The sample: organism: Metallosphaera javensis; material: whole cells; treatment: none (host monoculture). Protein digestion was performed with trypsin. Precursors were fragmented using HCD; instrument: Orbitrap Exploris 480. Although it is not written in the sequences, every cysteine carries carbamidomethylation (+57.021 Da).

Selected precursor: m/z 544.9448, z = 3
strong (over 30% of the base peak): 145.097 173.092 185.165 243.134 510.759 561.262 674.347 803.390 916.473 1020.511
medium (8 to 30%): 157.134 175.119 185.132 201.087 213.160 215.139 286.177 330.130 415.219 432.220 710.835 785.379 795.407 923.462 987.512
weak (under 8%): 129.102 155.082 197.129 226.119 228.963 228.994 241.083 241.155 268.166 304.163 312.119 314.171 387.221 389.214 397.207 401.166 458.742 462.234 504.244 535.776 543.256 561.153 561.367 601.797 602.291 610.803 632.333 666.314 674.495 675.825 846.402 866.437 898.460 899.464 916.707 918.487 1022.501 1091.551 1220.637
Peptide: VIAEEAPGAYKDVDR
Probability correct: 0.99
Modified residues: none
Elemental formula: C71H113N19O25
Calculated monoisotopic mass: 1631.8155 Da
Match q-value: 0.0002
Residues the ladder does not order: V1-I2, A3-E4, V13-D14
Explained peaks: 175.119: y1+; 185.165: a2+; 213.160: b2+; 226.119: int. APG; 312.119: int. AEE-H2O; 314.171: int. IAE; 330.130: int. AEE; 389.214: y3+; 401.166: int. AEEA; 462.234: y8++; 504.244: y4+; 510.759: y9++; 601.797: y11-H2O++; 602.291: y11-NH3++; 610.803: y11++; 632.333: y5+; 666.314: y12-H2O++; 710.835: y13++; 795.407: y6+; 866.437: y7+; 923.462: y8+; 1020.511: y9+; 1091.551: y10+